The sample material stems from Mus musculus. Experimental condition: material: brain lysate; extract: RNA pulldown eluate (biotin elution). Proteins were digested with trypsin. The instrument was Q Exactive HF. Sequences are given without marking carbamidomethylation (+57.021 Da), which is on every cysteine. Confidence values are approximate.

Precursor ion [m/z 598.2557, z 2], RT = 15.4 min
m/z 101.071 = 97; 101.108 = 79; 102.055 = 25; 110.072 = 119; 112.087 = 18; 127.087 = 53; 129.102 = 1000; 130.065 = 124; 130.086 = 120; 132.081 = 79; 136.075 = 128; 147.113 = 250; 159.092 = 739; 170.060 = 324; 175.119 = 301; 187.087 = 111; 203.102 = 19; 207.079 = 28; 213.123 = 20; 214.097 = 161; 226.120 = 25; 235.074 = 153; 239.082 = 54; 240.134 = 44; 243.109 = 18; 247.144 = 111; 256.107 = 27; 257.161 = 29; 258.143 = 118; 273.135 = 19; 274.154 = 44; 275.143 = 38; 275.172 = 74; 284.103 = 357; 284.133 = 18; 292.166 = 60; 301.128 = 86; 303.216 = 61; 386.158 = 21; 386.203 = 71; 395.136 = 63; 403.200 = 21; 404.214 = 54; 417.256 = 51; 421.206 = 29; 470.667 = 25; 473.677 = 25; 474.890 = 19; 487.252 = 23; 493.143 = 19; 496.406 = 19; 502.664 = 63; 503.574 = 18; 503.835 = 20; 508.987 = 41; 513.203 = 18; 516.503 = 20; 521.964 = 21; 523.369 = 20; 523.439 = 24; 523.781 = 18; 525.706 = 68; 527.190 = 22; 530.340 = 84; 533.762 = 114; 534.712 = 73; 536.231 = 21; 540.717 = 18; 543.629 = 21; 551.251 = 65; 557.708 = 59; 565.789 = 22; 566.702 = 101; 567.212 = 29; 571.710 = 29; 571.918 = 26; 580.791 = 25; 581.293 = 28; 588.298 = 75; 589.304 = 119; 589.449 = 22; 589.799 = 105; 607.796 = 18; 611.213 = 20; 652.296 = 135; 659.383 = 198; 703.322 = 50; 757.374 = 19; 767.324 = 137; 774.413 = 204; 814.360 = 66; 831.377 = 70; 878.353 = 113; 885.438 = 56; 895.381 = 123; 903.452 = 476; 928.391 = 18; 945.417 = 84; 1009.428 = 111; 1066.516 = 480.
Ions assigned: {"y1 +K": 147.11, "y2 +Q": 275.17, "y3 +E": 404.21, "y4 +M[Oxidation]": 551.25, "y5 +T": 652.30, "y6 +D": 767.32, "y7 +Q": 895.38, "y8 +N": 1009.43, "b2 +WN": 301.13, "y1-H2O": 129.10, "y1-NH3": 130.09, "y2-H2O": 257.16, "y2-NH3": 258.14, "y3-H2O": 386.20, "y4-CH4SO": 487.25, "y5-CH4SO": 588.30, "y6-CH4SO": 703.32, "y7-NH3": 878.35, "b2-NH3": 284.10, "b4-NH3": 527.19, "a2": 273.14, "Q immonium": 101.07, "K immonium": 101.11, "E immonium": 102.06, "W immonium": 159.09}
Candidate: WNQDTM[Oxidation]EQK
Confidence: very high, 99%
Lower-ranked matches: none
PTMs: oxidation on M6
Formula: C49H74N14O19S
Calculated mass: 1194.4975 Da
Matched intensity: 43%
Bonds covered: 8 of 8
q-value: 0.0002
Protein: Splicing factor 1 (Sf1, Q64213)
Location: 22-30
Species: Mus musculus
Observed mass: 1194.497 Da
Stretches of unproven order: none
Looks chimeric with: KYEDEINKR (2+), giving y1 175.12, b2 292.17, y2 303.22, y3 417.26, b3 421.21, y4 530.34, b4 536.23, y5 659.38, y6 774.41, y7 903.45, y8 1066.52